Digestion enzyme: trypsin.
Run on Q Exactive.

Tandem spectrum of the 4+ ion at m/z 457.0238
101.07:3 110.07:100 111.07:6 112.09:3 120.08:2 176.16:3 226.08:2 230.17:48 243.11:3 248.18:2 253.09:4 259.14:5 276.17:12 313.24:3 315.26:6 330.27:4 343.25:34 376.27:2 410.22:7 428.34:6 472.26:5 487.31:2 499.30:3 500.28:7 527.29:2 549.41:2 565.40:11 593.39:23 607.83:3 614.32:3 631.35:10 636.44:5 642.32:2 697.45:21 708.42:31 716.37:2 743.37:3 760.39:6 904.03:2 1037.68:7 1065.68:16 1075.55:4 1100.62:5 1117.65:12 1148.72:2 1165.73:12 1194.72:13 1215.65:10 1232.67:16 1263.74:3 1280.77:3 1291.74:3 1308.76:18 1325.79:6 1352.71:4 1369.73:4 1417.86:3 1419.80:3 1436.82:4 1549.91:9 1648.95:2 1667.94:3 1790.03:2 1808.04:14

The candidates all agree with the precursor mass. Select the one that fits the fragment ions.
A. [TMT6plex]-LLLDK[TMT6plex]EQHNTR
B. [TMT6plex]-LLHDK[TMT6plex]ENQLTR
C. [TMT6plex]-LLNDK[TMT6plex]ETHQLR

The answer is B, [TMT6plex]-LLHDK[TMT6plex]ENQLTR.

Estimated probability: 99%
Peaks accounted for: 101.07 is Imm-Q | 110.07 is Imm-H | 111.07 is Imm-H+i | 112.09 is Imm-R-17 | 230.17 is tag ion | 243.11 is int. NQ | 253.09 is int. HD | 259.14 is y2-17 | 276.17 is y2 | 315.26 is a1 | 343.25 is b1 | 428.34 is a2 | 487.31 is int. K[TMT6plex]E | 499.30 is y4-18 | 500.28 is y4-17 | 565.40 is a3 | 593.39 is b3 | 607.83 is y8-18^2 | 614.32 is y5-17 | 631.35 is y5 | 708.42 is b4 | 716.37 is int. DK[TMT6plex]EN | 743.37 is y6-17 | 760.39 is y6 | 1037.68 is a5 | 1065.68 is b5 | 1100.62 is y7-17 | 1117.65 is y7 | 1194.72 is b6 | 1215.65 is y8-17 | 1232.67 is y8 | 1280.77 is a7 | 1291.74 is b7-17 | 1308.76 is b7 | 1352.71 is y9-17 | 1369.73 is y9 | 1419.80 is b8-17 | 1436.82 is b8 | 1549.91 is b9